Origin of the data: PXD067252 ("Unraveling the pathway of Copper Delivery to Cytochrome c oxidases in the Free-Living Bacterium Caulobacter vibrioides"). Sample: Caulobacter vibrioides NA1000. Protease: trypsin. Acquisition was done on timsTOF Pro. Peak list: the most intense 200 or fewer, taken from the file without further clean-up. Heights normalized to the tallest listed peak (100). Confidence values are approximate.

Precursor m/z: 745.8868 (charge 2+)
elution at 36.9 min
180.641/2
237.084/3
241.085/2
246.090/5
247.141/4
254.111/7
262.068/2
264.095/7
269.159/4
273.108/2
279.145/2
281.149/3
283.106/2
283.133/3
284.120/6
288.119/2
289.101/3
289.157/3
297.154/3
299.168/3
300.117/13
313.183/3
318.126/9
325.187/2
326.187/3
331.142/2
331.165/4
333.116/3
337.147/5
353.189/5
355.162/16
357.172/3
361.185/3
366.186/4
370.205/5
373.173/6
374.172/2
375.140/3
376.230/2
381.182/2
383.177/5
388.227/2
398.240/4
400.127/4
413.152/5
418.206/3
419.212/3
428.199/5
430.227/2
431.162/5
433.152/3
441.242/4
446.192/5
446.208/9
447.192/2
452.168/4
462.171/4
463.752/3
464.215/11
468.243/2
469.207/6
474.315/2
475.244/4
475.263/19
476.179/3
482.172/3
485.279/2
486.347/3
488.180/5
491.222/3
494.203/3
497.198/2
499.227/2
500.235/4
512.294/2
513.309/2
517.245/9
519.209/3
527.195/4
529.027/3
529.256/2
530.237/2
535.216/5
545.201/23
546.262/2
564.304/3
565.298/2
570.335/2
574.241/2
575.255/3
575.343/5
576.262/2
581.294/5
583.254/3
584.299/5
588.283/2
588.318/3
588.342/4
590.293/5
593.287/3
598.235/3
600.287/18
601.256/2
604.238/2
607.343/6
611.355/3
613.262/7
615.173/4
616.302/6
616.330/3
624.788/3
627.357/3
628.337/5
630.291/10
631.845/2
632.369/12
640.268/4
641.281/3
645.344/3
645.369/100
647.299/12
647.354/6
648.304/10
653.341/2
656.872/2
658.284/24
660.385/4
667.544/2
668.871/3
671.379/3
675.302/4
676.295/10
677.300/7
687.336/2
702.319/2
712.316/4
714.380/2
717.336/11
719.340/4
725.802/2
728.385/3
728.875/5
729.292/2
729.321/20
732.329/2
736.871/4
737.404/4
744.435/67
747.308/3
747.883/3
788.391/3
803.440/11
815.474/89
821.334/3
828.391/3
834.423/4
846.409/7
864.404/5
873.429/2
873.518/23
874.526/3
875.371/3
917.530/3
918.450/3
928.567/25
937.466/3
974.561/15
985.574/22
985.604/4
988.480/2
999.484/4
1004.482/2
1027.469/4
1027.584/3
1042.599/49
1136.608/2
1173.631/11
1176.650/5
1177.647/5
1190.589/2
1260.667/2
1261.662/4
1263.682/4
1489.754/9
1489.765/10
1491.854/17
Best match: ETSMGGLAVGLSVNR
How sure: high
Chemical formula: C61H107N19O22S | Calculated monoisotopic mass: 1489.7559 Da | Error: +2.1 ppm | Intensity explained: 40% | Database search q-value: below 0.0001 | Source protein: L-serine dehydratase (CCNA_03206, A0A0H3CB11) | Protein's organism: Caulobacter vibrioides | Residues the ladder does not order: E1-T2, A8-V9, N14-R15
What each peak is: 246.090 = int. MGG, 289.157 = y2, 299.168 = int. GGLA, 300.117 = b3-H2O, 318.126 = b3, 388.227 = y3, 431.162 = b4-H2O, 475.263 = y4, 488.180 = b5-H2O, 545.201 = b6-H2O, 570.335 = y5-H2O, 588.342 = y5, 627.357 = y6-H2O, 628.337 = y6-NH3, 645.369 = y6, 648.304 = a7, 658.284 = b7-H2O, 676.295 = b7, 677.300 = b7 isotope, 729.321 = b8-H2O, 736.871 = prec-H2O++, 815.474 = y8, 828.391 = b9-H2O, 846.409 = b9, 928.567 = y9, 985.574 = y10, 1042.599 = y11, 1173.631 = y12, 1260.667 = y13